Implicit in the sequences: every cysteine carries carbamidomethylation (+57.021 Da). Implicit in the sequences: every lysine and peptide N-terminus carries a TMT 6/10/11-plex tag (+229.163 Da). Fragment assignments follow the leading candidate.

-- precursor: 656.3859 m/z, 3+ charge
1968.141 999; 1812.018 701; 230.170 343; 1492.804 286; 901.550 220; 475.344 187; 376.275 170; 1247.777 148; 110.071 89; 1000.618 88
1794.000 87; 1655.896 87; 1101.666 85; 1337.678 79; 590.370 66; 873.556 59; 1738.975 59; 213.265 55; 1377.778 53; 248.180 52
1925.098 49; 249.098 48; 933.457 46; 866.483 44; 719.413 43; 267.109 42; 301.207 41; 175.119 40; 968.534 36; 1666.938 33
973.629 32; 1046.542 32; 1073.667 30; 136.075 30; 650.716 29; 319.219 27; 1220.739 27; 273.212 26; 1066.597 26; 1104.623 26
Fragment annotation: y1 +K (376.275); y2 +V (475.344); y3 +D (590.370); y4 +E (719.413); y5 +F (866.483); y7 +VT (1066.597); y11 (1666.938); b1 +A (301.207); b5 (901.550); b6 +V (1000.618); b7 +T (1101.666); b9 +FE (1377.778); b10 +D (1492.804); a1 (273.212); a5 (873.556); a7 (1073.667); precursor-NH3(3+) (650.716); cleaved tag (230.170)
Proposed peptide: AGKGEVTFEDVK
Probability: 0.99
Could also be: none
Mods: only the fixed ones
Calculated monoisotopic mass: 1966.1344 Da
Share of listed intensity explained: 40%
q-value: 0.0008
From protein: Electrogenic aspartate/glutamate antiporter SLC25A13, mitochondrial (SLC25A13, Q9UJS0)
Residues: 102-113

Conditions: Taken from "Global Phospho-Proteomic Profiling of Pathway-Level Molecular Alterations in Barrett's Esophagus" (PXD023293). Sample source (organism): Homo sapiens. Experimental condition: material: esophageal biopsy; multiplexed: Barrett's esophagus, paired adjacent normal and non-Barrett's control biopsies. Protein cleavage by trypsin. Run on Q Exactive HF-X. Fragment peaks have been charge-reduced to 1+ wherever their charge could be determined.